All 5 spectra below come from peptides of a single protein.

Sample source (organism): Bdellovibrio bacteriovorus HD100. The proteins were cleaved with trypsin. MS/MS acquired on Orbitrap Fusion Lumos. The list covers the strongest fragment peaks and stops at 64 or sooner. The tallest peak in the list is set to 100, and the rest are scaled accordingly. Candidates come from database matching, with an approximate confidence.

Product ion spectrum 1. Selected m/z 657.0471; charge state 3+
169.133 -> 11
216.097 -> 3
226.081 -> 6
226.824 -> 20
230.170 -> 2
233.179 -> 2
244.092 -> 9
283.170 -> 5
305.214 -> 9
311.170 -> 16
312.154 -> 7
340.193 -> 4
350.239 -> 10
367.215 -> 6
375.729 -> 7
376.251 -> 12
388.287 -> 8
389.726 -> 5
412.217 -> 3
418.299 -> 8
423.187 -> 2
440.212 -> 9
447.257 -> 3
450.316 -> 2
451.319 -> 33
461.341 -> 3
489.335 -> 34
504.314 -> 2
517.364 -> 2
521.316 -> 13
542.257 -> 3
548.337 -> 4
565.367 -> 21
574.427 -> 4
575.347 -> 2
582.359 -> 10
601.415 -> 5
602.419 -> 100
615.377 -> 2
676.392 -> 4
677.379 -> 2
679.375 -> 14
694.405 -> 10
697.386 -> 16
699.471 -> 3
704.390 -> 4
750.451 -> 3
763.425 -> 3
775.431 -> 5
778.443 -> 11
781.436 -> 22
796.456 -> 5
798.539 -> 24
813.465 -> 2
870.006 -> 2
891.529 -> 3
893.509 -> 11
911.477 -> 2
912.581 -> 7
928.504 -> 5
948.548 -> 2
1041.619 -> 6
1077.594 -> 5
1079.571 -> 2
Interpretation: [TMTpro]-AILPVNEFSENK[TMTpro] 0.99
Fragment matches:
169.133 -> 11 [?]
216.097 -> 3 [NE-CO internal]
226.081 -> 6 [NE-H2O internal]
226.824 -> 20 [?]
230.170 -> 2 [?]
233.179 -> 2 [?]
244.092 -> 9 [NE internal]
283.170 -> 5 [?]
305.214 -> 9 [whole tag]
311.170 -> 16 [PVN internal]
312.154 -> 7 [?]
340.193 -> 4 [?]
350.239 -> 10 [?]
367.215 -> 6 [?]
375.729 -> 7 [?]
376.251 -> 12 [b(1)]
388.287 -> 8 [?]
389.726 -> 5 [?]
412.217 -> 3 [?]
418.299 -> 8 [?]
423.187 -> 2 [?]
440.212 -> 9 [PVNE internal]
447.257 -> 3 [?]
450.316 -> 2 [?]
451.319 -> 33 [y(1)]
461.341 -> 3 [a(2)]
489.335 -> 34 [b(2)]
504.314 -> 2 [?]
517.364 -> 2 [?]
521.316 -> 13 [?]
542.257 -> 3 [?]
548.337 -> 4 [y(2)-NH3]
565.367 -> 21 [y(2)]
574.427 -> 4 [a(3)]
575.347 -> 2 [?]
582.359 -> 10 [?]
601.415 -> 5 [?]
602.419 -> 100 [b(3)]
615.377 -> 2 [?]
676.392 -> 4 [y(3)-H2O]
677.379 -> 2 [y(3)-NH3]
679.375 -> 14 [?]
694.405 -> 10 [y(3)]
697.386 -> 16 [?]
699.471 -> 3 [b(4)]
704.390 -> 4 [?]
750.451 -> 3 [?]
763.425 -> 3 [y(4)-H2O]
775.431 -> 5 [?]
778.443 -> 11 [?]
781.436 -> 22 [y(4)]
796.456 -> 5 [?]
798.539 -> 24 [b(5)]
813.465 -> 2 [?]
870.006 -> 2 [?]
891.529 -> 3 [?]
893.509 -> 11 [?]
911.477 -> 2 [y(5)-NH3]
912.581 -> 7 [b(6)]
928.504 -> 5 [y(5)]
948.548 -> 2 [?]
1041.619 -> 6 [b(7)]
1077.594 -> 5 [?]
1079.571 -> 2 [?]
Further peaks fit a co-eluting peptide: [TMTpro]-IM[Oxidation]NVLGEPVDMK[TMTpro], charge 3, m/z 657.37; its peaks: 582.359 y(2); 679.375 b(3); 697.386 y(3); 778.443 b(4); 796.456 y(4); 891.529 b(5); 893.509 y(5); 948.548 b(6); 1077.594 b(7); 1079.571 y(7)

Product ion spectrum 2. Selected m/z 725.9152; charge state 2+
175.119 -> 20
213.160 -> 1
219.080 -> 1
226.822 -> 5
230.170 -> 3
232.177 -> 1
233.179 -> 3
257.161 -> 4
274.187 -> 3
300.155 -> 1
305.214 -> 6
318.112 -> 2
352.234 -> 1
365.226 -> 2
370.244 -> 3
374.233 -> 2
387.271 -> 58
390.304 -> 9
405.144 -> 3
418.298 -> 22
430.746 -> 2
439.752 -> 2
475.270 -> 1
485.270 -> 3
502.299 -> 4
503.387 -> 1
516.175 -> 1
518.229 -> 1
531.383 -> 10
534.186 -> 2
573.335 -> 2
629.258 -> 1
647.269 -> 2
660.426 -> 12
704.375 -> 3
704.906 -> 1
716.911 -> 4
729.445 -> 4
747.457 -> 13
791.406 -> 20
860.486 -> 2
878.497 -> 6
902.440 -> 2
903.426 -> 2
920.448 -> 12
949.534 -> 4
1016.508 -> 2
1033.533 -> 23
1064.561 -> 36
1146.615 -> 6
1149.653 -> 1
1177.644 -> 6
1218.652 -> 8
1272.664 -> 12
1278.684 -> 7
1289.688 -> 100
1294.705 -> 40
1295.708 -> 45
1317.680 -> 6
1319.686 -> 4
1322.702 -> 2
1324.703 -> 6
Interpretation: [TMTpro]-LIESMADLVR 0.99
Fragment matches:
175.119 -> 20 [y(1)]
213.160 -> 1 [LV internal]
219.080 -> 1 [SM internal]
226.822 -> 5 [?]
230.170 -> 3 [?]
232.177 -> 1 [?]
233.179 -> 3 [?]
257.161 -> 4 [y(2)-NH3]
274.187 -> 3 [y(2)]
300.155 -> 1 [ADL internal]
305.214 -> 6 [whole tag]
318.112 -> 2 [MAD internal]
352.234 -> 1 [?]
365.226 -> 2 [?]
370.244 -> 3 [y(3)-NH3]
374.233 -> 2 [?]
387.271 -> 58 [y(3)]
390.304 -> 9 [a(1)]
405.144 -> 3 [SMAD internal]
418.298 -> 22 [b(1)]
430.746 -> 2 [?]
439.752 -> 2 [?]
475.270 -> 1 [?]
485.270 -> 3 [y(4)-NH3]
502.299 -> 4 [y(4)]
503.387 -> 1 [a(2)]
516.175 -> 1 [?]
518.229 -> 1 [?]
531.383 -> 10 [b(2)]
534.186 -> 2 [?]
573.335 -> 2 [y(5)]
629.258 -> 1 [?]
647.269 -> 2 [?]
660.426 -> 12 [b(3)]
704.375 -> 3 [y(6)]
704.906 -> 1 [?]
716.911 -> 4 [prec-H2O^2]
729.445 -> 4 [b(4)-H2O]
747.457 -> 13 [b(4)]
791.406 -> 20 [y(7)]
860.486 -> 2 [b(5)-H2O]
878.497 -> 6 [b(5)]
902.440 -> 2 [y(8)-H2O]
903.426 -> 2 [y(8)-NH3]
920.448 -> 12 [y(8)]
949.534 -> 4 [b(6)]
1016.508 -> 2 [y(9)-NH3]
1033.533 -> 23 [y(9)]
1064.561 -> 36 [b(7)]
1146.615 -> 6 [?]
1149.653 -> 1 [a(8)]
1177.644 -> 6 [b(8)]
1218.652 -> 8 [?]
1272.664 -> 12 [?]
1278.684 -> 7 [?]
1289.688 -> 100 [?]
1294.705 -> 40 [?]
1295.708 -> 45 [?]
1317.680 -> 6 [?]
1319.686 -> 4 [?]
1322.702 -> 2 [?]
1324.703 -> 6 [?]

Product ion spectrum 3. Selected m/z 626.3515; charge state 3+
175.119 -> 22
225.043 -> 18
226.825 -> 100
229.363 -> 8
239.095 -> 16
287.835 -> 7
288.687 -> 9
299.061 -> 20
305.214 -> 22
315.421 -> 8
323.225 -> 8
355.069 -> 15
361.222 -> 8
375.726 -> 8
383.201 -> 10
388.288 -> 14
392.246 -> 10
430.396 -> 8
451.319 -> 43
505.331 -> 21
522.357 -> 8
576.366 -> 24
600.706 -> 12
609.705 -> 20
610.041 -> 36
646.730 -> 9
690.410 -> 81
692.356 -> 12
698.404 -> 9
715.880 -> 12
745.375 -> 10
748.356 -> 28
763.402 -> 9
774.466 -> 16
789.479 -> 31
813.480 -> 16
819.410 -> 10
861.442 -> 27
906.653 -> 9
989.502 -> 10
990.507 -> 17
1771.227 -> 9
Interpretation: [TMTpro]-SLANVVQLSNGESVR 0.99
Fragment matches:
175.119 -> 22 [y(1)]
225.043 -> 18 [?]
226.825 -> 100 [?]
229.363 -> 8 [?]
239.095 -> 16 [?]
287.835 -> 7 [?]
288.687 -> 9 [?]
299.061 -> 20 [?]
305.214 -> 22 [whole tag]
315.421 -> 8 [?]
323.225 -> 8 [?]
355.069 -> 15 [?]
361.222 -> 8 [y(3)]
375.726 -> 8 [?]
383.201 -> 10 [?]
388.288 -> 14 [?]
392.246 -> 10 [b(1)]
430.396 -> 8 [?]
451.319 -> 43 [?]
505.331 -> 21 [b(2)]
522.357 -> 8 [?]
576.366 -> 24 [b(3)]
600.706 -> 12 [?]
609.705 -> 20 [?]
610.041 -> 36 [?]
646.730 -> 9 [?]
690.410 -> 81 [b(4)]
692.356 -> 12 [?]
698.404 -> 9 [?]
715.880 -> 12 [?]
745.375 -> 10 [?]
748.356 -> 28 [y(7)]
763.402 -> 9 [?]
774.466 -> 16 [?]
789.479 -> 31 [b(5)]
813.480 -> 16 [?]
819.410 -> 10 [?]
861.442 -> 27 [y(8)]
906.653 -> 9 [?]
989.502 -> 10 [y(9)]
990.507 -> 17 [?]
1771.227 -> 9 [?]

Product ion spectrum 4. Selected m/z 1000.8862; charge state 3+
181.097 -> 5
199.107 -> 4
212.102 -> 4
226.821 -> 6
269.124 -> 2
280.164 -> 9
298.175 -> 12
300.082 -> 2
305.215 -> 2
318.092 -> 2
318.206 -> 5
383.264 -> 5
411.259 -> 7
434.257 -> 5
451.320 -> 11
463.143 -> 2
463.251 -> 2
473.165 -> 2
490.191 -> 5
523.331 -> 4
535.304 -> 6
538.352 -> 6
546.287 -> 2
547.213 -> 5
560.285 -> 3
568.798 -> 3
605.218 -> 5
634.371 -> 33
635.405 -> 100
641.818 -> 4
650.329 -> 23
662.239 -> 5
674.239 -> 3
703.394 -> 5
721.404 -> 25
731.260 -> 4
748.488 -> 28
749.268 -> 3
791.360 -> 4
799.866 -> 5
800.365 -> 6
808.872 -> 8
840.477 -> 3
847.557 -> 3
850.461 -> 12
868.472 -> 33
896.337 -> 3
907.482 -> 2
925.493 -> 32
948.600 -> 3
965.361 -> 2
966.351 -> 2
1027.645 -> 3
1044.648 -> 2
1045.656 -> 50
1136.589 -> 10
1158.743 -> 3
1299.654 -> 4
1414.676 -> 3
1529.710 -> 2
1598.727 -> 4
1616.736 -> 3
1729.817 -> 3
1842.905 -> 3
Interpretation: [TMTpro]-ETVSFGPNYDDSLLIPTVLPSK[TMTpro] 0.99
Fragment matches:
181.097 -> 5 [PT-H2O internal]
199.107 -> 4 [PT internal]
212.102 -> 4 [PN internal]
226.821 -> 6 [?]
269.124 -> 2 [GPN internal]
280.164 -> 9 [PTV-H2O internal]
298.175 -> 12 [PTV internal]
300.082 -> 2 [DDS-H2O internal]
305.215 -> 2 [whole tag]
318.092 -> 2 [DDS internal]
318.206 -> 5 [y(3)^2]
383.264 -> 5 [?]
411.259 -> 7 [IPTV internal]
434.257 -> 5 [b(1)]
451.320 -> 11 [y(1)]
463.143 -> 2 [?]
463.251 -> 2 [?]
473.165 -> 2 [?]
490.191 -> 5 [PNYD internal]
523.331 -> 4 [y(7)^2]
535.304 -> 6 [b(2)]
538.352 -> 6 [y(2)]
546.287 -> 2 [?]
547.213 -> 5 [?]
560.285 -> 3 [?]
568.798 -> 3 [?]
605.218 -> 5 [PNYDD internal]
634.371 -> 33 [b(3)]
635.405 -> 100 [y(3)]
641.818 -> 4 [?]
650.329 -> 23 [?]
662.239 -> 5 [?]
674.239 -> 3 [?]
703.394 -> 5 [b(4)-H2O]
721.404 -> 25 [b(4)]
731.260 -> 4 [?]
748.488 -> 28 [y(4)]
749.268 -> 3 [?]
791.360 -> 4 [?]
799.866 -> 5 [?]
800.365 -> 6 [?]
808.872 -> 8 [?]
840.477 -> 3 [a(5)]
847.557 -> 3 [y(5)]
850.461 -> 12 [b(5)-H2O]
868.472 -> 33 [b(5)]
896.337 -> 3 [?]
907.482 -> 2 [b(6)-H2O]
925.493 -> 32 [b(6)]
948.600 -> 3 [y(6)]
965.361 -> 2 [?]
966.351 -> 2 [?]
1027.645 -> 3 [y(7)-H2O]
1044.648 -> 2 [?]
1045.656 -> 50 [y(7)]
1136.589 -> 10 [b(8)]
1158.743 -> 3 [y(8)]
1299.654 -> 4 [b(9)]
1414.676 -> 3 [b(10)]
1529.710 -> 2 [b(11)]
1598.727 -> 4 [b(12)-H2O]
1616.736 -> 3 [b(12)]
1729.817 -> 3 [b(13)]
1842.905 -> 3 [b(14)]

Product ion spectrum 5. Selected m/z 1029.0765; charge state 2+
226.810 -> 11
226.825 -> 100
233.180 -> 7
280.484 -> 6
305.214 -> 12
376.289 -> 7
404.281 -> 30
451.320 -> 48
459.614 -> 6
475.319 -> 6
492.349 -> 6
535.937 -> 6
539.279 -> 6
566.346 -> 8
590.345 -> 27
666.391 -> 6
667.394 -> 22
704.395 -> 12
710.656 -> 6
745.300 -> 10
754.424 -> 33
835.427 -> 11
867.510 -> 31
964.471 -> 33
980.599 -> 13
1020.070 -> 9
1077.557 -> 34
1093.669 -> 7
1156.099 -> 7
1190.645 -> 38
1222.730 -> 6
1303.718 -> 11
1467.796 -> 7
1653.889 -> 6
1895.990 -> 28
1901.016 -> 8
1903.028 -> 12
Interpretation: [TMTpro]-VADNMELILSTDK[TMTpro] 0.99
Fragment matches:
226.810 -> 11 [?]
226.825 -> 100 [?]
233.180 -> 7 [?]
280.484 -> 6 [?]
305.214 -> 12 [whole tag]
376.289 -> 7 [a(1)]
404.281 -> 30 [b(1)]
451.320 -> 48 [y(1)]
459.614 -> 6 [?]
475.319 -> 6 [b(2)]
492.349 -> 6 [?]
535.937 -> 6 [?]
539.279 -> 6 [?]
566.346 -> 8 [y(2)]
590.345 -> 27 [b(3)]
666.391 -> 6 [?]
667.394 -> 22 [y(3)]
704.395 -> 12 [b(4)]
710.656 -> 6 [?]
745.300 -> 10 [?]
754.424 -> 33 [y(4)]
835.427 -> 11 [b(5)]
867.510 -> 31 [y(5)]
964.471 -> 33 [b(6)]
980.599 -> 13 [y(6)]
1020.070 -> 9 [prec-H2O^2]
1077.557 -> 34 [b(7)]
1093.669 -> 7 [y(7)]
1156.099 -> 7 [?]
1190.645 -> 38 [b(8)]
1222.730 -> 6 [y(8)]
1303.718 -> 11 [b(9)]
1467.796 -> 7 [y(10)]
1653.889 -> 6 [y(12)]
1895.990 -> 28 [?]
1901.016 -> 8 [?]
1903.028 -> 12 [?]

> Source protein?
DNA gyrase subunit A (gyrA, Q6MRR7).

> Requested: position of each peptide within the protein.
ETVSFGPNYDDSLLIPTVLPSK (143-164), LIESMADLVR (273-282), SLANVVQLSNGESVR (585-599), AILPVNEFSENK (600-611), VADNMELILSTDK (758-770).

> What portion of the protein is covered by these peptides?
A total of 72 of 827 residues (9%).